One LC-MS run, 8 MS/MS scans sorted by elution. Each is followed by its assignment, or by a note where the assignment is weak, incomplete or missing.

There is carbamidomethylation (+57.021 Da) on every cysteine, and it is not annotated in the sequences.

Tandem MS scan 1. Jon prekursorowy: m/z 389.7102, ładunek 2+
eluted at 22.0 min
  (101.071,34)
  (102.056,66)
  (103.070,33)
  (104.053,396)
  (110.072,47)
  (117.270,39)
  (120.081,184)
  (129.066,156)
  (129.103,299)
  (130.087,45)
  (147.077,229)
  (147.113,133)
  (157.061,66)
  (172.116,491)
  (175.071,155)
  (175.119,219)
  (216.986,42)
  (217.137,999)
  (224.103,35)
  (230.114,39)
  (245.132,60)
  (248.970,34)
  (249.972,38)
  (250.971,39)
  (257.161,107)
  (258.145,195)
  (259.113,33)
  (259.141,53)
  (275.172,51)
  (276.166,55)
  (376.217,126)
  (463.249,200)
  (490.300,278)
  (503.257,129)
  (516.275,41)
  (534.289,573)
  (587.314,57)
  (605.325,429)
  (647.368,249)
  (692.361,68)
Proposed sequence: MLASTQK
ID confidence: confident
Precursor mass error: +0.5 ppm
From protein: Laminin subunit alpha-1 (LAMA1, P25391)
Labelled peaks:
y1 +K	147.113
y2 +Q	275.172
y3 +T	376.217
y4 +S	463.249
y5 +A	534.289
y6 +L	647.368
b2 +ML	245.132
y1-18	129.103
y1-17	130.087
y2-18	257.161
y2-17	258.145
y5-18	516.275
a2	217.137
TQ internal	230.114
immonium Q	101.071
immonium M	104.053

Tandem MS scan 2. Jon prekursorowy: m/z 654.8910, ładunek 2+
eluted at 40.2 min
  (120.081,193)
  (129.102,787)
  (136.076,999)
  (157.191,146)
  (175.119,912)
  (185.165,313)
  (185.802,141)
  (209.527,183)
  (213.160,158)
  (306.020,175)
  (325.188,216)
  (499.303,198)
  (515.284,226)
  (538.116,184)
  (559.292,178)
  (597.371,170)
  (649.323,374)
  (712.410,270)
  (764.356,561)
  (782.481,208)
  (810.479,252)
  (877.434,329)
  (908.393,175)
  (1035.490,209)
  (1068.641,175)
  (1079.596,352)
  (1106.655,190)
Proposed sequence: IVLRDNVPNLR
ID confidence: fairly confident
Precursor mass error: +0.1 ppm
From protein: Low-density lipoprotein receptor-related protein 2 (LRP2, P98164)
Labelled peaks:
y1 +R	175.119
y4 +PNL	499.303
y6 +NV	712.410
b2 +IV	213.160
b5 +LRD	597.371
b7 +NV	810.479
y9-17	1079.596
a2	185.165
PNL internal	325.188

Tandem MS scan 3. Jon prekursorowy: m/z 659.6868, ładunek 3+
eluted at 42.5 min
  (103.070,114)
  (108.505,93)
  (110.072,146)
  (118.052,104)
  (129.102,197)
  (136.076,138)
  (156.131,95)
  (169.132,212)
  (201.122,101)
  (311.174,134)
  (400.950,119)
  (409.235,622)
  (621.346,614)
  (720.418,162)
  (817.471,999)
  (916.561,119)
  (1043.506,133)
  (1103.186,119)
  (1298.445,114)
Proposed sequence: ETFEKTPVEVPVGGFKGR
ID confidence: tentative
Labelled peaks:
y6	621.346
y6^2	311.174
y7 +V	720.418
y8 +P	817.471
y8^2	409.235
b9-18	1043.506

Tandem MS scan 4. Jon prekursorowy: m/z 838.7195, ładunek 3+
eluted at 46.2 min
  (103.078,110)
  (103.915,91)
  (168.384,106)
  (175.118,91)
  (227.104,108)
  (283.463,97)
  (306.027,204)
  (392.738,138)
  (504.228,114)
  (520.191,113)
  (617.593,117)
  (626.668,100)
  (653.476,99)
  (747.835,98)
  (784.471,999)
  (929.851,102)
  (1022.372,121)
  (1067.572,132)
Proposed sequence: MDGLEEAHGMSAAM(ox)GPEPVVQSVR
ID confidence: doubtful
Also possible: MDGLEEAHGM(ox)SAAMGPEPVVQSVR [doubtful]; M(ox)DGLEEAHGMSAAMGPEPVVQSVR [doubtful]
Labelled peaks for the leading candidate:
y1 +R	175.118
y7	784.471
y7^2	392.738
y10 +GPE	1067.572
PE internal	227.104

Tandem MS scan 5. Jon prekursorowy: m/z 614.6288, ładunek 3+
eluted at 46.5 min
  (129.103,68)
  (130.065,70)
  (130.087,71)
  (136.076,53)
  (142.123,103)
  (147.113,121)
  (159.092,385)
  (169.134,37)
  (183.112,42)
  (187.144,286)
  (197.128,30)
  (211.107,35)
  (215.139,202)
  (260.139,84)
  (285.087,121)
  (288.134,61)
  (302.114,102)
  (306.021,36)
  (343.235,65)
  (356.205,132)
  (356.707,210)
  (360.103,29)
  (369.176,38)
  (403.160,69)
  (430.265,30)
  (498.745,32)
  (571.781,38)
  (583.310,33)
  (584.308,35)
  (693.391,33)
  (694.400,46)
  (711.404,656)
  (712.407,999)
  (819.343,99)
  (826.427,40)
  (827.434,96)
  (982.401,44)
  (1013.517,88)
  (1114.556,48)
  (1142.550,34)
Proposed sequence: LNDEDLSECLHQIQK
ID confidence: tentative
Labelled peaks:
y1 +K	147.113
y9	1142.550
y9^2	571.781
y1-18	129.103
y1-17	130.087
b2-17	211.107

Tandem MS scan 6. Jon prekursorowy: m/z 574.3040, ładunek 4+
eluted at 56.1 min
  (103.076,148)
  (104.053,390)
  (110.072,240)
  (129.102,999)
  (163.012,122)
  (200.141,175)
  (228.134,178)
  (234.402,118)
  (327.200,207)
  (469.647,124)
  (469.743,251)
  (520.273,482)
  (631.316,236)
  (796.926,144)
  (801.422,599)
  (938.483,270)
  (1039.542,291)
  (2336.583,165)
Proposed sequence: IKPDGSSLMNIVTHGIGENGVR
ID confidence: tentative
Labelled peaks:
y6	631.316
y8 +GI	801.422
y9 +H	938.483
y9^2	469.743
y10 +T	1039.542
y10^2	520.273
y15-17^2	796.926
NI-28 internal	200.141
NI internal	228.134
immonium M	104.053
immonium H	110.072

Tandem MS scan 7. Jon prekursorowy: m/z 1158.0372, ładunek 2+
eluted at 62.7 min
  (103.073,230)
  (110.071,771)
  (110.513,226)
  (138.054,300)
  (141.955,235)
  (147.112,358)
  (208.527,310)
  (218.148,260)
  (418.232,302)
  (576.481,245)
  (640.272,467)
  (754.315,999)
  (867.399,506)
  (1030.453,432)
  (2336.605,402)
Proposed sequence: (pyro)-QYDIHNLYGYSM(ox)AVATAEAAK
ID confidence: fairly confident
Precursor mass error: +1.0 ppm
From protein: Maltase-glucoamylase (MGAM, O43451)
Labelled peaks:
y1 +K	147.112
y2 +A	218.148
y4 +EA	418.232
b5	640.272
b6 +N	754.315
b7 +L	867.399
b8 +Y	1030.453
immonium H	110.071

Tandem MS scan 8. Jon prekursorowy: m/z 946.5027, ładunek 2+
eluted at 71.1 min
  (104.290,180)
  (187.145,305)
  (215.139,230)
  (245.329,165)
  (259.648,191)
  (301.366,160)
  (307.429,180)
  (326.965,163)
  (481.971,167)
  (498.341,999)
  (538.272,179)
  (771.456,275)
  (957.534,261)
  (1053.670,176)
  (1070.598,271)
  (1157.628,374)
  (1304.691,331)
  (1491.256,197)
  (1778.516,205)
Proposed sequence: TLTGNTFSLADCIPLLR
ID confidence: fairly confident
Precursor mass error: +1.9 ppm
From protein: Huntingtin (HTT, P42858)
Labelled peaks:
y4	498.341
y6 +CI	771.456
y8 +AD	957.534
y9 +L	1070.598
y10 +S	1157.628
y11 +F	1304.691
b2 +TL	215.139
a2	187.145

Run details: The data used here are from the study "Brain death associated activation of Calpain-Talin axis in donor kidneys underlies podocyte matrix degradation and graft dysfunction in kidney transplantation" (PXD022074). The sample was taken from Homo sapiens. Sample conditions: run type: fraction series; material: kidney cortex biopsy, pooled; fraction: gel slice 03. enzyme=trypsin. The data come from Q Exactive HF.